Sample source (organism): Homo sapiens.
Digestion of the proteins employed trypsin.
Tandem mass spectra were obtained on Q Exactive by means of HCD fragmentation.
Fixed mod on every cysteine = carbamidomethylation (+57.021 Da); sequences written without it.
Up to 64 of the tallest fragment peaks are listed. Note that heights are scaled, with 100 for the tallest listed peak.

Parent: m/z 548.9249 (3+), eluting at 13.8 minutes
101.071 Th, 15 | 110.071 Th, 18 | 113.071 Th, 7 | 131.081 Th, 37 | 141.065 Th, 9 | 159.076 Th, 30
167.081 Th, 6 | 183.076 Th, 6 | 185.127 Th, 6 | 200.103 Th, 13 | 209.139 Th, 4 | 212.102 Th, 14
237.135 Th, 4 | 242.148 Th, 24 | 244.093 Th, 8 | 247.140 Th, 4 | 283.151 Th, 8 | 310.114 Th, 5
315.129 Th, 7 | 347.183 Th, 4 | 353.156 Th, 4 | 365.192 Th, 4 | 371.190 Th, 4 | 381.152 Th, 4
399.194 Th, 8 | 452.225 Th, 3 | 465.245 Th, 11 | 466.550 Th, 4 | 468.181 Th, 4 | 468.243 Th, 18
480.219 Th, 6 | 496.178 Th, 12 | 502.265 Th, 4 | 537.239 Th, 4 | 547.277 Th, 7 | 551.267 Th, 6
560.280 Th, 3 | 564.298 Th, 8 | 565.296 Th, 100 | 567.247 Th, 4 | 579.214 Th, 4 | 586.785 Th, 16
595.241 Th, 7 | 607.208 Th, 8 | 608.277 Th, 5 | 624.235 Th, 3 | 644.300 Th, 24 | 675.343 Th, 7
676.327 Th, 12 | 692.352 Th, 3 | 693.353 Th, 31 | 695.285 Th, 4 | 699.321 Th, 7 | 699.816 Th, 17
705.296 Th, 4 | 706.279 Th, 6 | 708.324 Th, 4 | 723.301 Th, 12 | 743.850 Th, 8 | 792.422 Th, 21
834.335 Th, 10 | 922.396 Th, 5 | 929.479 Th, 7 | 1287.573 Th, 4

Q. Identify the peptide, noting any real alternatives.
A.
  ASAQDAGDHVQPPEGR(+10.01)	firm, 99%

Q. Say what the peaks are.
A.
| m/z | ion |
|---|---|
| 101.071 | immonium Q |
| 110.071 | immonium H |
| 131.081 | a(2) |
| 141.065 | b(2)-H2O |
| 159.076 | b(2) |
| 185.127 | y(1) |
| 200.103 | int(AQ) |
| 209.139 | int(HV-CO) |
| 212.102 | b(3)-H2O |
| 237.135 | int(HV) |
| 242.148 | y(2) |
| 244.093 | int(QD) |
| 283.151 | y(5)²⁺ |
| 310.114 | int(GDH) |
| 315.129 | int(AQD) |
| 347.183 | y(6)²⁺ |
| 365.192 | int(HVQ) |
| 371.190 | y(3) |
| 381.152 | int(AGDH) |
| 465.245 | y(8)²⁺ |
| 468.243 | y(4) |
| 480.219 | int(DHVQ) |
| 551.267 | y(10)²⁺ |
| 565.296 | y(5) |
| 586.785 | y(11)²⁺ |
| 644.300 | y(12)²⁺ |
| 675.343 | y(6)-H2O |
| 676.327 | y(6)-NH3 |
| 693.353 | y(6) |
| 699.321 | y(13)-H2O²⁺ |
| 699.816 | y(13)-NH3²⁺ |
| 708.324 | y(13)²⁺ |
| 743.850 | y(14)²⁺ |
| 792.422 | y(7) |
| 929.479 | y(8) |

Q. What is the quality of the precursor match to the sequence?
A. Theoretical m/z = 548.9249, thus error = +0.1 ppm.